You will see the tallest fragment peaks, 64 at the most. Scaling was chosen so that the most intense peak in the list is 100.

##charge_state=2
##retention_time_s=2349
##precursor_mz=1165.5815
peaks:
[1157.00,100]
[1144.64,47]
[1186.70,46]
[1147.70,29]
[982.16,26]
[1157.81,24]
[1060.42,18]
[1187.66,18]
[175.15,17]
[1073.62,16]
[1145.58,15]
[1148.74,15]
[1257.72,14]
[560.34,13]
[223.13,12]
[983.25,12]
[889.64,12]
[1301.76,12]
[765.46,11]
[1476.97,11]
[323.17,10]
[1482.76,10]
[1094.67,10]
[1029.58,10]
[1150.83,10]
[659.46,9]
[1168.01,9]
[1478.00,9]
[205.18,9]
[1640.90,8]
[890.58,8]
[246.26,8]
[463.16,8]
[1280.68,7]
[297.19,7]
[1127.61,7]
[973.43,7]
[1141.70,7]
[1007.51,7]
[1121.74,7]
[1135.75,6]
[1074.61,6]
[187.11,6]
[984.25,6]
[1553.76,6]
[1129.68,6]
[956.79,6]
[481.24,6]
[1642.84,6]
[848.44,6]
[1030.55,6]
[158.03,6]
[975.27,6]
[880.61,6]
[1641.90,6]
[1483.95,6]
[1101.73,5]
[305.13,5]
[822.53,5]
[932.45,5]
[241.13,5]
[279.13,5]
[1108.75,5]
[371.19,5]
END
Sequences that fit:
1. NPSNFVVRDDLPQSQGSSVQR (90%)
Modifications: none
Chemical formula: C97H156N32O35
Theoretical neutral mass: 2329.1411 Da
Precursor mass error: +3.2 ppm
Intensity explained: 49%
Order taken from the database: S3-F5, V7-D9, P12-Q13, S14-Q20
Explained peaks:
- y1, 175.15
- y8, 848.44
- y10, 1073.62
- y11, 1186.70
- y12, 1301.76
- y19(2+), 1060.42
- y20(2+), 1108.75
- b5, 560.34
- b6, 659.46
- b9, 1029.58
- b10, 1144.64
- b11, 1257.72
- b13, 1482.76
- b10-17, 1127.61
- precursor-18(2+), 1157.00
- b9 13C, 1030.55
- y10 13C, 1074.61
- b10 13C, 1145.58
- y11 13C, 1187.66
- b13 13C, 1483.95

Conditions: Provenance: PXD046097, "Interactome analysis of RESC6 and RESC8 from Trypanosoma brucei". Material from Trypanosoma brucei was analysed. The study asks how the organizer protein RESC14 shapes protein interactions within the RNA editing substrate binding complex in Trypanosoma brucei mitochondria. RESC6 and RESC8 were TurboID-tagged in a RESC14 RNAi background, biotinylated mitochondrial proteins were pulled down with streptavidin, and the parental 29-13 cells served as the negative control. Sample details: strain: procyclic form 29-13; material: mitochondrial extract; extract: streptavidin pulldown of biotinylated proteins; genotype: RESC8-TurboID, RESC14 RNAi. Enzyme: trypsin. Which instrument and fragmentation? Orbitrap Fusion Lumos and HCD. Fragments were measured at unit resolution, so match them within 0.5 m/z.